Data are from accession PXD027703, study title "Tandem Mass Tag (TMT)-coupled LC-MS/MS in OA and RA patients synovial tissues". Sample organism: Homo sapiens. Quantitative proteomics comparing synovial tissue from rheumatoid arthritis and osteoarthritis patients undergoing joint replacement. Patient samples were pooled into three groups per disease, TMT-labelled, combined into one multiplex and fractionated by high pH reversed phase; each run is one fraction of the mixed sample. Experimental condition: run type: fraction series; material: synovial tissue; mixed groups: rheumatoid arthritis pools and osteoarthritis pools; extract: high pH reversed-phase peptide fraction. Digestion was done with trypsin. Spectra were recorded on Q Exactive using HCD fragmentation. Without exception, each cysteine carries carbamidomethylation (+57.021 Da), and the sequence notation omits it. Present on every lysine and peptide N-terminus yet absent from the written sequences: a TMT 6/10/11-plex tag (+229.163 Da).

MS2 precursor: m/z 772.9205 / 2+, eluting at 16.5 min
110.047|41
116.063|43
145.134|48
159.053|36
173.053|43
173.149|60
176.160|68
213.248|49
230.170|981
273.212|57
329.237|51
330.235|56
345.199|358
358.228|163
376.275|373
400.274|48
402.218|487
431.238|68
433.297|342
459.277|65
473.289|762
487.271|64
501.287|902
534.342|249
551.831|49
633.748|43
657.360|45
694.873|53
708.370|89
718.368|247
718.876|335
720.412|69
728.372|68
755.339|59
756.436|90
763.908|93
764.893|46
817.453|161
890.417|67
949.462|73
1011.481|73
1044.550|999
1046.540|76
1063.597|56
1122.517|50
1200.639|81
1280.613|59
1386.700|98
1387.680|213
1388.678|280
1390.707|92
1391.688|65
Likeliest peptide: DGVP[Oxidation]GGPGETGK, probability 0.70
Precursor neutral mass: 1543.826 Da
Assigned peaks: 376.275 is y1, 433.297 is y2, 534.342 is y3, 720.412 is y5, 817.453 is y6, 1044.550 is y9, 1200.639 is y11, 345.199 is b1, 402.218 is b2, 501.287 is b3, 728.372 is b6, 1011.481 is b9, 473.289 is a3, 763.908 is prec-H2O 2+, 230.170 is intact tag